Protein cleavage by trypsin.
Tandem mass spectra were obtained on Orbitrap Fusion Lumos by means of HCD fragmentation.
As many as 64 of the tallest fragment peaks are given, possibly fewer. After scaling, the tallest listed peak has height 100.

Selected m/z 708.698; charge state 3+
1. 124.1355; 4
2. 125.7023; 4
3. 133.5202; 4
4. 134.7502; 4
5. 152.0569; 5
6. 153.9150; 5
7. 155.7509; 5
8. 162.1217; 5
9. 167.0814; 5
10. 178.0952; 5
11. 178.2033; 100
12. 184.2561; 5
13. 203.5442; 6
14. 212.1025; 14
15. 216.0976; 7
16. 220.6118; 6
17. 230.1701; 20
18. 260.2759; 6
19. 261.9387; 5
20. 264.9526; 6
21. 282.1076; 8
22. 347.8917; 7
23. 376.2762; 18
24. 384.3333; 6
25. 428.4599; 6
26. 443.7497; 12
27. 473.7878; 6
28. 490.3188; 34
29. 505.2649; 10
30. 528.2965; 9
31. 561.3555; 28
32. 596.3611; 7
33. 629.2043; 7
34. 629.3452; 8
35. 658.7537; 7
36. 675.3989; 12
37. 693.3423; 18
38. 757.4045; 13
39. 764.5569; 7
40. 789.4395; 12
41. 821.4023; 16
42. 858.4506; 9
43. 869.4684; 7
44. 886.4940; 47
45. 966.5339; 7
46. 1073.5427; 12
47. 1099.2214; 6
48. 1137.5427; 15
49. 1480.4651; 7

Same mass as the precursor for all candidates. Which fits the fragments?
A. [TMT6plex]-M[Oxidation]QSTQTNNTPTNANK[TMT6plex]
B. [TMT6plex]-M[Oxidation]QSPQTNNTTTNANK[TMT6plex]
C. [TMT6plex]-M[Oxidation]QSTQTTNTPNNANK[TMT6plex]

(C)
Count of matched b and y ions: 7 for A, 5 for B and 11 for C.

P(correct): 0.99
Annotated peaks: {"tag ion": 230.1701, "y1": 376.2762, "y6^2+": 443.7497, "y2": 490.3188, "b2": 505.2649, "b3-CH4SO": 528.2965, "y3": 561.3555, "b4-CH4SO": 629.3452, "y4": 675.3989, "b4": 693.3423, "b5-CH4SO": 757.4045, "y5": 789.4395, "b5": 821.4023, "b6-CH4SO": 858.4506, "y6-NH3": 869.4684, "y6": 886.4940, "b8-CH4SO": 1073.5427, "b8": 1137.5427}